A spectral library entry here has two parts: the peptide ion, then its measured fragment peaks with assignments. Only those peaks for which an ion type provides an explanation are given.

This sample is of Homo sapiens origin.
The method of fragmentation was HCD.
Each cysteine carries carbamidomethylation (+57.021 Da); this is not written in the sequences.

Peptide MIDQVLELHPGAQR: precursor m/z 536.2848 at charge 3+
```
110.071:10 = H immonium
175.119:7 = y1
213.159:3 = VL internal
215.139:8 = LE-CO internal
217.137:100 = a2
243.133:4 = LE internal
244.093:32 = DQ internal
245.131:17 = b2
251.150:5 = LH internal
264.648:5 = y5(2+)
333.177:6 = y6(2+)
342.202:3 = VLE internal
343.161:22 = DQV internal
357.175:7 = IDQ internal
360.160:5 = b3
389.719:5 = y7(2+)
431.236:6 = y4
454.242:6 = y8(2+)
456.243:7 = IDQV internal
493.280:3 = LELH internal
510.783:26 = y9(2+)
528.289:96 = y5
560.318:14 = y10(2+)
615.341:5 = y11-H2O(2+)
615.833:10 = y11-NH3(2+)
624.345:6 = y11(2+)
665.347:34 = y6
672.853:4 = y12-H2O(2+)
681.859:45 = y12(2+)
738.401:7 = y13(2+)
778.430:19 = y7
907.475:22 = y8
1020.557:23 = y9
1119.626:4 = y10
```
Estimated confidence: secure